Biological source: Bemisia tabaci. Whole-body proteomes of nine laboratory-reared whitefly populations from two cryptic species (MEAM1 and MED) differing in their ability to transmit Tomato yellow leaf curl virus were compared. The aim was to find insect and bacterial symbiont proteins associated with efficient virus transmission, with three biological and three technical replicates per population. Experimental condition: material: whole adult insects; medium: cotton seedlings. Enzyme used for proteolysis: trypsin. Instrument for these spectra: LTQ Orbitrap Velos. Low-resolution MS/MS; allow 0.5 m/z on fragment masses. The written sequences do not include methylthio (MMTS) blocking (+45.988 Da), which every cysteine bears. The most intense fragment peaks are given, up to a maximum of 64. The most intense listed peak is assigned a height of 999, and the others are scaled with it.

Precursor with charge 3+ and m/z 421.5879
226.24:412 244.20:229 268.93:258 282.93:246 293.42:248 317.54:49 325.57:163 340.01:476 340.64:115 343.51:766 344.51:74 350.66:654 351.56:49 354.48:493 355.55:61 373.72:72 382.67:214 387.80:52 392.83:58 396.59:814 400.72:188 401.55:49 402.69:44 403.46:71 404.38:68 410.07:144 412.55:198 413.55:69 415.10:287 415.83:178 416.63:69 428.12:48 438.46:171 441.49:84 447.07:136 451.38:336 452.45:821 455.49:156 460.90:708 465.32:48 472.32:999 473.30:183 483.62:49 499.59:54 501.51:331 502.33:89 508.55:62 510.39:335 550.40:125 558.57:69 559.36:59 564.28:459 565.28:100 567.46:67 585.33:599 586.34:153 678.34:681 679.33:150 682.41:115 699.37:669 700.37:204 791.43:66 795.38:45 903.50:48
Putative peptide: KGPAPLNLEVPK
Confidence in the match: 99%
Molecular formula: C58H99N15O16 | Theoretical neutral mass: 1261.7394 Da | Share of listed intensity explained: 68% | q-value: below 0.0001 | From protein: Cytochrome b-c1 complex subunit Rieske, mitochondrial (BEMITA_LOCUS2088, A0A9P0A266) | Taxon: Bemisia tabaci | Residues whose order the peaks leave open: K1-A4, P11-K12
Peak assignments: 244.20: y2+, 343.51: y3+, 472.32: y4+, 585.33: y5+, 293.42: y5++, 699.37: y6+, 350.66: y6++, 455.49: y8++, 451.38: b5+, 564.28: b6+, 282.93: b6++, 678.34: b7+, 340.01: b7++, 791.43: b8+, 396.59: b8++, 460.90: b9++, 510.39: b10++, 682.41: y6-NH3+, 903.50: b9-NH3+, 501.51: b10-H2O++, 226.24: b5++ or y2-H2O+, 415.83: precursor-H2O+++, 473.30: y4+ M+1, 565.28: b6+ M+1, 586.34: y5+ M+1, 679.33: b7+ M+1, 700.37: y6+ M+1